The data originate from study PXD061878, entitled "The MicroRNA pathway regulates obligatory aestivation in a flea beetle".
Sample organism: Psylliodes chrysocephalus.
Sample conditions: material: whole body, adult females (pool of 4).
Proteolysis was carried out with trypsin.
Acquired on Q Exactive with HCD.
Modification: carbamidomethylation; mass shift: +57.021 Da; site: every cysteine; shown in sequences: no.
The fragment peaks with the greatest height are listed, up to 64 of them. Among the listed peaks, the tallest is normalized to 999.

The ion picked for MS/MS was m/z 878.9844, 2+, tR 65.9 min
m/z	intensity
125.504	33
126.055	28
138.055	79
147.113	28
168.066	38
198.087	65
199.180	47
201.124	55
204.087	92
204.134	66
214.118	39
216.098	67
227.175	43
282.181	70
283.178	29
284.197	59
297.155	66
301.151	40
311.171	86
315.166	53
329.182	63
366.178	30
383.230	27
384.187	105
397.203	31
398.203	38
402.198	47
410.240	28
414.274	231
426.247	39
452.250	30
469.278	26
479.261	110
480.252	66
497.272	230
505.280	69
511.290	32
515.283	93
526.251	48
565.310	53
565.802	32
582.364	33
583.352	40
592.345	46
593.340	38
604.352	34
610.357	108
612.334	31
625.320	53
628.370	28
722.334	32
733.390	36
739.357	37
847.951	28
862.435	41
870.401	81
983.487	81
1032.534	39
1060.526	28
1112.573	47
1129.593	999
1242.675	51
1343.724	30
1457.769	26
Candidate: LSVNTIPGIEEVNMIK - highly likely
PTMs: none; Monoisotopic mass: 1755.9441 Da; Precursor mass error: +5.8 ppm; Intensity explained: 61%; Bond coverage: 11 of 15; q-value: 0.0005; Protein: Transcription factor BTF3 (PSYICH_LOCUS15410, A0A9P0GMB0); Location: 46-61; Taxon: Psylliodes chrysocephalus
Peak identities: 1129.593 y10, 497.272 b5-H2O, 479.261 y8-H2O 2+, 610.357 b6-H2O, 515.283 b5, 311.171 internal-NTI-H2O, 282.181 b3-H2O, 505.280 y4, 216.098 internal-NT, 297.155 internal-VNT-H2O, 198.087 internal-NT-H2O, 329.182 internal-NTI, 201.124 b2, 625.320 internal-PGIEEV, 315.166 internal-VNT, 1242.675 y11, 526.251 internal-PGIEE, 402.198 internal-SVNT, 1112.573 y10-NH3, 862.435 y7, 301.151 internal-SVN, 214.118 internal-VN, 1032.534 y9, 733.390 y6, 604.352 y5, 397.203 b4-NH3, 1343.724 y12, 147.113 y1, 628.370 b6, 1457.769 y13